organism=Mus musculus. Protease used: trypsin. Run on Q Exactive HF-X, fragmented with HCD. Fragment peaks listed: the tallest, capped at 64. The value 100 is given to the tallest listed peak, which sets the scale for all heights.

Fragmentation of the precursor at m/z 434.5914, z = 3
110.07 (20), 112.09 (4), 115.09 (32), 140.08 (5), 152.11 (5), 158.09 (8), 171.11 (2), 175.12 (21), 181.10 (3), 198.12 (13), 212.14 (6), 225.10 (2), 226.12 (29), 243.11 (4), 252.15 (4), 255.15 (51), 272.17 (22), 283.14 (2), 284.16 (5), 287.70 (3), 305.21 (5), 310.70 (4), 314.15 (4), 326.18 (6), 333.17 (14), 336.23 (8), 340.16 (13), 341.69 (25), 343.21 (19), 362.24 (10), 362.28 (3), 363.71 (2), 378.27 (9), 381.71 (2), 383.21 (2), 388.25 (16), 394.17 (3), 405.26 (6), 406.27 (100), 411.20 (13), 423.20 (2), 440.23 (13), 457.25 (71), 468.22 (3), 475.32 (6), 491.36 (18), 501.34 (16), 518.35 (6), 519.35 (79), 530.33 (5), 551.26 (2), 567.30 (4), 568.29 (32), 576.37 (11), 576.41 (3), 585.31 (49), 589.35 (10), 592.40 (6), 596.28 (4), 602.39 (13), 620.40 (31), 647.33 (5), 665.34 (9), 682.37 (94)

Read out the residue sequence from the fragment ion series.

The precursor, m/z 434.5914 with charge state 3+, has neutral mass 1300.752 Da.

y ladder, starting at 19.018 for water plus a proton, read from the C-terminus:
y1 175.12: +156.10 = R
y2 272.17: +97.05 = P
y3 343.21: +71.04 = A
y4 457.25: +114.04 = N
y5 585.31: +128.06 = Q
y6 682.37: +97.06 = P
From the last y ion to the intact peptide (MH+): 619.39 = unidentified residues

b ladder as read from the N-terminus, with a proton (1.007) as the base:
b1 406.27: +405.26 = T with the terminal +304.21
b2 519.35: +113.08 = L/I
b3 620.40: +101.05 = T

The matched peptide is [TMTpro]-TITPQNAPR, calculated mass 1300.742 Da. Telling L from I takes more than these masses.

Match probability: 0.99
Peak identities: 406.27 is b1, 682.37 is y6, 519.35 is b2, 457.25 is y4, 255.15 is y2-NH3, 585.31 is y5, 568.29 is y5-NH3, 620.40 is b3, 226.12 is PQ internal, 341.69 is y6^2, 272.17 is y2, 175.12 is y1, 343.21 is y3, 491.36 is a2, 501.34 is b2-H2O, 333.17 is y6-NH3^2, 411.20 is PQNA internal, 602.39 is b3-H2O, 440.23 is y4-NH3, 340.16 is PQN internal, 198.12 is PQ-CO internal, 665.34 is y6-NH3, 378.27 is a1, 158.09 is y1-NH3, 592.40 is a3, 326.18 is y3-NH3, 305.21 is whole tag, 243.11 is QN internal, 112.09 is imm. R-NH3, 314.15 is QNA internal, 383.21 is y7-H2O^2, 283.14 is NAP internal